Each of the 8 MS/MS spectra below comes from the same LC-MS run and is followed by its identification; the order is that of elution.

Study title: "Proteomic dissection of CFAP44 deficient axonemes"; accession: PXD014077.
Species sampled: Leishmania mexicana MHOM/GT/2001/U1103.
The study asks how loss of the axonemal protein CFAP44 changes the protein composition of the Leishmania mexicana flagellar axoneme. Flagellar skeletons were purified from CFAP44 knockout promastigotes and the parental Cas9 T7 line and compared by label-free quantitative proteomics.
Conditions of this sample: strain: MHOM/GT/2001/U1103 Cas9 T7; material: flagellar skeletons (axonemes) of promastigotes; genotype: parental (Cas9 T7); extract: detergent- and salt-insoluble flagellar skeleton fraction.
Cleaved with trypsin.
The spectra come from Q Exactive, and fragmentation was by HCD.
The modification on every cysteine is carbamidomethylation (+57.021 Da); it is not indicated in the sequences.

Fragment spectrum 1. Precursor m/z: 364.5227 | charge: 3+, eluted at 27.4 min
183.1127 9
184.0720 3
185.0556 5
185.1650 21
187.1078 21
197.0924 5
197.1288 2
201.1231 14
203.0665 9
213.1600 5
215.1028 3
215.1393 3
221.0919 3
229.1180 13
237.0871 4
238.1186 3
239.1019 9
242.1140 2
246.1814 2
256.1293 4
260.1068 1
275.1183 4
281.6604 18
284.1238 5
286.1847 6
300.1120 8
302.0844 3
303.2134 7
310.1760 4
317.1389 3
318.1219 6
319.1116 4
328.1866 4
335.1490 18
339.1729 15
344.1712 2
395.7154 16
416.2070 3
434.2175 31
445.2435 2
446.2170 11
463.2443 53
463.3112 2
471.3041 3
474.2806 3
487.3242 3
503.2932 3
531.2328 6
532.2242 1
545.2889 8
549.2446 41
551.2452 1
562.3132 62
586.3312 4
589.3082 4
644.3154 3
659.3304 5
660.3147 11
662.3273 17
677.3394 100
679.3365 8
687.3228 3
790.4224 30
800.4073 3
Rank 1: DSVLDVCRK
ID confidence: confident, 99%
Interpreted peaks: b2-H2O 185.0556, int. VL-CO 185.1650, int. SV 187.1078, int. LD-CO 201.1231, b2 203.0665, int. VL 213.1600, int. DV 215.1028, int. LD 229.1180, int. VC 260.1068, y4²⁺ 281.6604, b3-H2O 284.1238, y2-NH3 286.1847, y2 303.2134, int. CR 317.1389, int. VLD 328.1866, y5²⁺ 339.1729, y6²⁺ 395.7154, int. VCR 416.2070, y3-NH3 446.2170, y3 463.2443, int. DVCR 531.2328, y4-NH3 545.2889, y4 562.3132, y5-H2O 659.3304, y5-NH3 660.3147, y5 677.3394, y6 790.4224

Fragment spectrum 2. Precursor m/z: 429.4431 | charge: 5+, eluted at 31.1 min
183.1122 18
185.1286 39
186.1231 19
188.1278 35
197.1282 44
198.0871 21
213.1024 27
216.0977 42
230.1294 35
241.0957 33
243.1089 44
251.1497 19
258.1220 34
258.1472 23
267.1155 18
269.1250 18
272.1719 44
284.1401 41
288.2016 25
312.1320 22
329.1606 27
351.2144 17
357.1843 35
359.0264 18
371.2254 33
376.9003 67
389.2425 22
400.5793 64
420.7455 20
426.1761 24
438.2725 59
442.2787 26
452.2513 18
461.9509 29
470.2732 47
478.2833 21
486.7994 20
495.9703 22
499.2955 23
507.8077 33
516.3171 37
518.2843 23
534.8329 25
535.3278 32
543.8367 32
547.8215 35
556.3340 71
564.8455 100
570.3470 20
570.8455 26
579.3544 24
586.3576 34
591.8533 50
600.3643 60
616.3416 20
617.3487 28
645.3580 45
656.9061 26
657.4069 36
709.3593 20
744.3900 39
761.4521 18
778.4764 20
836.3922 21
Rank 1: WAANTNTALAPPRPPRRPR picked at isotope +1
ID confidence: confident, 98%
Interpreted peaks: a2 230.1294, b2 258.1220, y2 272.1719, b3 329.1606, int. PPR 351.2144, y9³⁺ 376.9003, y10³⁺ 400.5793, b4-NH3 426.1761, y11³⁺ 438.2725, y12³⁺ 461.9509, y8-NH3²⁺ 507.8077, y8²⁺ 516.3171, y9-NH3²⁺ 556.3340, y9²⁺ 564.8455, y10-NH3²⁺ 591.8533, y10²⁺ 600.3643, y11²⁺ 656.9061, y11²⁺+i 657.4069, y6-NH3 761.4521, y6 778.4764

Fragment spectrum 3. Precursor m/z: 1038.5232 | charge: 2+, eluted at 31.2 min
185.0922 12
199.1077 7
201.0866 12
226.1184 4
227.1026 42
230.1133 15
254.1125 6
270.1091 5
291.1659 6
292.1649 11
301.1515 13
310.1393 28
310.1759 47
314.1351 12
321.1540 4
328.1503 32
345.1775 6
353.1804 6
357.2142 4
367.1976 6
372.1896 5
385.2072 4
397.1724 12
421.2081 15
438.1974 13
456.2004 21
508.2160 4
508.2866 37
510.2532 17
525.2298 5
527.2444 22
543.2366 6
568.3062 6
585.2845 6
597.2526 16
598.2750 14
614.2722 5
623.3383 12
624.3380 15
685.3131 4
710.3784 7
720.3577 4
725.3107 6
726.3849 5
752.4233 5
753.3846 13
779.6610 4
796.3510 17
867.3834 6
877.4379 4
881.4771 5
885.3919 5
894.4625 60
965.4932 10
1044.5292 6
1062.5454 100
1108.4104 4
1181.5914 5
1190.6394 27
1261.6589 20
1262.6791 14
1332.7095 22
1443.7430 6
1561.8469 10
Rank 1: EASPETQAAKPAPSSLAEYK picked at isotope +1
ID confidence: confident, 99%
Interpreted peaks: int. SP 185.0922, int. PE-CO 199.1077, b2 201.0866, int. PE 227.1026, int. TQ 230.1133, b3-H2O 270.1091, y2-H2O 292.1649, int. TQA 301.1515, int. PET-H2O 310.1393, y2 310.1759, int. SPE 314.1351, int. PET 328.1503, int. PAPS 353.1804, int. TQAA 372.1896, int. PSSL 385.2072, y3-H2O 421.2081, y4 510.2532, int. PETQA 527.2444, int. PSSLAE 585.2845, b6-H2O 597.2526, y5 623.3383, y5+i 624.3380, y6 710.3784, b7-H2O 725.3107, b8-H2O 796.3510, b9-H2O 867.3834, y8-NH3 877.4379, b9 885.3919, y8 894.4625, y9 965.4932, y10-H2O 1044.5292, y10 1062.5454, b12 1181.5914, y11 1190.6394, y12 1261.6589, y13 1332.7095, y14-NH3 1443.7430

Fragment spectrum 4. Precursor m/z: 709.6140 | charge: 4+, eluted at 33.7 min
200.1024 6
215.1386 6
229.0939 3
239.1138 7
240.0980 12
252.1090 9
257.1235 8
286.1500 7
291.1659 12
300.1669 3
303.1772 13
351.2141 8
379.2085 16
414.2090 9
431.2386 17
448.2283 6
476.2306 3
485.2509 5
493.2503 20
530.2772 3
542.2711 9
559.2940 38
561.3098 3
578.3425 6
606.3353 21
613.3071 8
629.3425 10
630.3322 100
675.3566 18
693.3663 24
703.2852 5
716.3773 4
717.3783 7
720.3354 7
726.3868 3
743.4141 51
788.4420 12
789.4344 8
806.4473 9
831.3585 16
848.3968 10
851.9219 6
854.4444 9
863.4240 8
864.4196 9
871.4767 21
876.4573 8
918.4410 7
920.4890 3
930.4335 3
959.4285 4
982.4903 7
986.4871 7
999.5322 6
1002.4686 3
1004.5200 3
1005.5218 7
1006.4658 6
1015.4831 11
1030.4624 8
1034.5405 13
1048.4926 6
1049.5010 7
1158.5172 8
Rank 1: AGIHNLSIGGGGVSGRGESEQQLAQQQR picked at isotope +1
ID confidence: confident, 99%
Interpreted peaks: int. AQ 200.1024, int. GGGG 229.0939, int. HN 252.1090, int. QQ 257.1235, y2-NH3 286.1500, y2 303.1772, a4 351.2141, b4 379.2085, y3-NH3 414.2090, y3 431.2386, b5-NH3 476.2306, b5 493.2503, y4-NH3 542.2711, y4 559.2940, a6 578.3425, b6 606.3353, y5-NH3 613.3071, y5 630.3322, b7-H2O 675.3566, b7 693.3663, b16²⁺ 717.3783, y6-NH3 726.3868, y6 743.4141, b8-H2O 788.4420, b8-NH3 789.4344, b8 806.4473, y7-NH3 854.4444, y7 871.4767, b20²⁺ 918.4410, b10 920.4890, b21²⁺ 982.4903, y19²⁺ 986.4871, y8 999.5322, y20-NH3²⁺ 1006.4658, b12 1034.5405

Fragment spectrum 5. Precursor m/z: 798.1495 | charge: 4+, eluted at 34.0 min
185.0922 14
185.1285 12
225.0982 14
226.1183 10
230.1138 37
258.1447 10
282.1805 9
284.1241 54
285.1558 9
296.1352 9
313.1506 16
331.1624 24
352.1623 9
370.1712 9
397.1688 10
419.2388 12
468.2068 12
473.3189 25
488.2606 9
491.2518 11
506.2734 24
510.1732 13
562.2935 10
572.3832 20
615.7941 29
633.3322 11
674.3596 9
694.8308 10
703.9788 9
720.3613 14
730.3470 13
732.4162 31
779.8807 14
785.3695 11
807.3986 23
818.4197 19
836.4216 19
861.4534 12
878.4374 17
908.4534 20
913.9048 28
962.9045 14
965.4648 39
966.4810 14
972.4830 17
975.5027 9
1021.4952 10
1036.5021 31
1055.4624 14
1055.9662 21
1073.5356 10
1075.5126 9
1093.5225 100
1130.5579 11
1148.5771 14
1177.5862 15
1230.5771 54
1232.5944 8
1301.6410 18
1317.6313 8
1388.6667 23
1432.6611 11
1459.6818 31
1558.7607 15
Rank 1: SAATPLAHSPASGPGASGIVASAHGASASSAATSQR picked at isotope +1
ID confidence: confident, 99%
Interpreted peaks: int. SP 185.0922, int. LA 185.1285, int. HS 225.0982, int. PGA 226.1183, b3 230.1138, int. SGI 258.1447, int. PLA 282.1805, int. AHS 296.1352, b4-H2O 313.1506, b4 331.1624, int. PGASG 370.1712, int. PLAH 419.2388, y4 491.2518, int. PLAHS 506.2734, y5 562.2935, y13²⁺ 615.7941, y6 633.3322, y15²⁺ 694.8308, y7 720.3613, y16²⁺ 730.3470, y17²⁺ 779.8807, y8 807.3986, b9-H2O 818.4197, b9 836.4216, y9 878.4374, y20²⁺ 908.4534, y10 965.4648, y22²⁺ 972.4830, y11 1036.5021, b12-H2O 1073.5356, y12-H2O 1075.5126, y12 1093.5225, b13-H2O 1130.5579, b13 1148.5771, y13 1230.5771, y15 1388.6667, y16 1459.6818, y17 1558.7607

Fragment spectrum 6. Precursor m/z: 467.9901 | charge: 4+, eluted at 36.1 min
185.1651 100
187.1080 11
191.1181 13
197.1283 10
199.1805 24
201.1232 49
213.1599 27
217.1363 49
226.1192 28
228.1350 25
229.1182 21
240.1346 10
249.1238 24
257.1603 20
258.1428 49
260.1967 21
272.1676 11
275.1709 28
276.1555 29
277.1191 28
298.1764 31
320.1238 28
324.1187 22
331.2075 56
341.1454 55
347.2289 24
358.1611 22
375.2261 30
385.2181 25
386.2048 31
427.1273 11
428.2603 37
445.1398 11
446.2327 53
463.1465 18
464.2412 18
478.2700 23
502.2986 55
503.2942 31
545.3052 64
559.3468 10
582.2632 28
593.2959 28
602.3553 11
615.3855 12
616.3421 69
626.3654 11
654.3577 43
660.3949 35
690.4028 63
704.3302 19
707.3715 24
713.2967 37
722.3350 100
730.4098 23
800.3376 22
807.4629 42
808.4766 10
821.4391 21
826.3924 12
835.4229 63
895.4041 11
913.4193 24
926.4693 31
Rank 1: KHSGGDMLSPQDIVQQK picked at isotope +1
ID confidence: confident, 99%
Interpreted peaks: y2-H2O 257.1603, y2-NH3 258.1428, y2 275.1709, y3-H2O 385.2181, y3-NH3 386.2048, y8²⁺ 478.2700, y4 502.2986, b6 582.2632, y5 615.3855, b7 713.2967, y6 730.4098, b8 826.3924, b9-H2O 895.4041, b9 913.4193

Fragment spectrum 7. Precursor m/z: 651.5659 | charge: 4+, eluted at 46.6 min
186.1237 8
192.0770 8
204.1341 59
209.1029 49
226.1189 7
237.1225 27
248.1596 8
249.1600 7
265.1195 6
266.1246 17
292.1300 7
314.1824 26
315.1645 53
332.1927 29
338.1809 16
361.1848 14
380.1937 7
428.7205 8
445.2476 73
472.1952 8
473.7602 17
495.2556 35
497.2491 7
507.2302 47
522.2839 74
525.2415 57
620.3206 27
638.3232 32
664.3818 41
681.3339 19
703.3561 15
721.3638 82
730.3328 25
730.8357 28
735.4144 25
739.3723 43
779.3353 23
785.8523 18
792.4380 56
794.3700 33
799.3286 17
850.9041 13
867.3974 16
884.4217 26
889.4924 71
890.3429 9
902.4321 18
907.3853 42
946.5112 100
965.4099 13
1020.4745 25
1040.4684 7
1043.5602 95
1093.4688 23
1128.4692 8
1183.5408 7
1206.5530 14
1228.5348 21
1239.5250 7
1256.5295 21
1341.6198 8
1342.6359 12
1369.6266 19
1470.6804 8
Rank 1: AHGTGTLTYLQGDRYTGEWYQGK picked at isotope +1
ID confidence: confident, 99%
Interpreted peaks: y2-H2O 186.1237, y2 204.1341, b2 209.1029, int. TY-CO 237.1225, int. TY 265.1195, b3 266.1246, int. YQ 292.1300, y3-H2O 314.1824, y3-NH3 315.1645, y3 332.1927, b8-H2O²⁺ 361.1848, y4 495.2556, a6 497.2491, b6-H2O 507.2302, b6 525.2415, b7-H2O 620.3206, b7 638.3232, y5 681.3339, b8-H2O 721.3638, y12²⁺ 730.3328, y12²⁺+i 730.8357, b8 739.3723, y13-NH3²⁺ 785.8523, y14²⁺ 850.9041, y7 867.3974, b9-H2O 884.4217, b9 902.4321

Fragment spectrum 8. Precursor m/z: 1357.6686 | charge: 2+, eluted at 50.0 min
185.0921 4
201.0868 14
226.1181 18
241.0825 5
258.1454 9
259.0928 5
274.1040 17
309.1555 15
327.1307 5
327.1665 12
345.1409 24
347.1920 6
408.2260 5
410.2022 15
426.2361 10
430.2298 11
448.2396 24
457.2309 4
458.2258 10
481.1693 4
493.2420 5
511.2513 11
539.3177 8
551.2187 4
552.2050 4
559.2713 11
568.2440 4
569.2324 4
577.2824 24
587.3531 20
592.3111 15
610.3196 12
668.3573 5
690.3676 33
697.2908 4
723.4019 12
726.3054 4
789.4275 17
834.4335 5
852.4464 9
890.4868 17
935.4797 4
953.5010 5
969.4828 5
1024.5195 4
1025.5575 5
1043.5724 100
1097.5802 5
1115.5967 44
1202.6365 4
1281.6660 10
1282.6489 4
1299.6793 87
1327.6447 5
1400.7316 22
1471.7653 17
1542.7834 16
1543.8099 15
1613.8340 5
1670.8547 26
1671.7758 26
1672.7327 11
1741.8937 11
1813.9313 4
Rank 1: SGEAIGNNGTAAGAAATPSPQTVIETAEK picked at isotope +1
ID confidence: probable, 85%
Could also be: SGEAIGNN(deam)GTAAGAAATPSPQTVIETAEK (unlikely, 15%)
Interpreted peaks (best match): int. PS 185.0921, int. EA 201.0868, int. PQ 226.1181, y2-H2O 258.1454, b3 274.1040, int. PQT-H2O 309.1555, b4-H2O 327.1307, int. PQT 327.1665, b4 345.1409, y3 347.1920, int. PSPQ 410.2022, int. PQTV 426.2361, y4-H2O 430.2298, y4 448.2396, b5 458.2258, int. PSPQT 511.2513, int. PQTVI 539.3177, y5-H2O 559.2713, y5 577.2824, int. PSPQTV 610.3196, int. PQTVIE 668.3573, y6 690.3676, b8-NH3 726.3054, y7 789.4275, y8 890.4868, y10-H2O 1097.5802, y10 1115.5967, y11 1202.6365, y12-H2O 1281.6660, y12-NH3 1282.6489, y12 1299.6793, y13 1400.7316, y14 1471.7653, y15 1542.7834, y16 1613.8340, y17 1670.8547, y18 1741.8937